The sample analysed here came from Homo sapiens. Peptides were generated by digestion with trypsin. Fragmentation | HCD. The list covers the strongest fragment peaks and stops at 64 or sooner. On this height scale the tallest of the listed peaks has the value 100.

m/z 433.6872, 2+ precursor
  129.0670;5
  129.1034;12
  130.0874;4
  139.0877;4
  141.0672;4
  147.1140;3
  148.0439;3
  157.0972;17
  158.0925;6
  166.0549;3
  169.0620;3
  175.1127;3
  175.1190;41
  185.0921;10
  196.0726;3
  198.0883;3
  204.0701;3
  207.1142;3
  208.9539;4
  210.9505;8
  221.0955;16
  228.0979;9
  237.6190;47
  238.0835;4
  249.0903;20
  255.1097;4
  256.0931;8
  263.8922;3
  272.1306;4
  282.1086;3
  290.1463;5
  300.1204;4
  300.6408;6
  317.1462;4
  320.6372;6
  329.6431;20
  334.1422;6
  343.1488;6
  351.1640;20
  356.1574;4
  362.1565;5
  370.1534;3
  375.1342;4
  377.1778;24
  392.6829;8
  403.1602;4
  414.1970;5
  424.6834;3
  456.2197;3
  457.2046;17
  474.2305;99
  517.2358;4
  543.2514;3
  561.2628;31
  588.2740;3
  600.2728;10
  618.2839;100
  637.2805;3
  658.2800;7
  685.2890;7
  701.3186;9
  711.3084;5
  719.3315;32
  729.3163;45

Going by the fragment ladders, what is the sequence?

Given a precursor m/z of 433.6872 and a charge of 2+, the neutral mass equals 865.360 Da.

Beginning at water plus a proton (19.018), read the y ions from the C-terminus:
y1 175.1190: +156.1012 = R
y2 290.1463: +115.0273 = D
y3 377.1778: +87.0315 = S
y4 474.2305: +97.0527 = P
y5 561.2628: +87.0323 = S
y6 618.2839: +57.0211 = G
y7 719.3315: +101.0476 = T
Subtract the last y ion from the whole peptide (MH+): 147.04 = M(+15.99)

The matching peptide is M[+15.9949]TGSPSDR; 865.360 Da is its calculated mass.

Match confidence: very strong
Identified fragments:
| m/z | ion |
|---|---|
| 158.0925 | y1-NH3 |
| 175.1190 | y1 |
| 185.0921 | b2-CH4SO |
| 221.0955 | a2 |
| 237.6190 | y4++ |
| 249.0903 | b2 |
| 282.1086 | internal PSD-H2O |
| 290.1463 | y2 |
| 300.1204 | internal PSD |
| 300.6408 | y6-H2O++ |
| 351.1640 | y7-H2O++ |
| 375.1342 | b4-H2O |
| 377.1778 | y3 |
| 424.6834 | parent-H2O++ |
| 456.2197 | y4-H2O |
| 457.2046 | y4-NH3 |
| 474.2305 | y4 |
| 543.2514 | y5-H2O |
| 561.2628 | y5 |
| 600.2728 | y6-H2O |
| 618.2839 | y6 |
| 701.3186 | y7-H2O |
| 719.3315 | y7 |